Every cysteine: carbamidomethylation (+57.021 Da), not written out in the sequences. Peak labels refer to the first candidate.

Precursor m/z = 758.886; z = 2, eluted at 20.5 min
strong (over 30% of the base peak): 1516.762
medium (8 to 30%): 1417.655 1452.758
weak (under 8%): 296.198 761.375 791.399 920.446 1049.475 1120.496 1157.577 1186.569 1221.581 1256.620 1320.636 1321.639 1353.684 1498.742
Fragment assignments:
  791.399 y7
  920.446 y8
  1049.475 y9
  1221.581 y11
  1320.636 y12
  296.198 b3
  1186.569 b11
  1157.577 y11-CH4SO
  1516.762 precursor
  1321.639 y12 isotope
ID: VPVTAEEEM(+15.99)ALSPK
ID confidence: 0.90
Mods: oxidation on M9 | Formula: C65H109N15O24S | Matched intensity: 72% | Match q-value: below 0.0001 | Measured neutral mass: 1515.757 Da

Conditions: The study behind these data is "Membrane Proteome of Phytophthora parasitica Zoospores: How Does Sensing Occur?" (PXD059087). Organism of origin: Phytophthora nicotianae. Experimental condition: material: zoospore flagella membrane fraction; time: zoospore stage; medium: V8 liquid medium, then 2% water agar for 7 days, zoospores released in water; extract: membrane-enriched (Mem-PER), SDS-PAGE gel band in-gel tryptic digest. The digestion used trypsin. Instrument for these spectra: timsTOF Pro.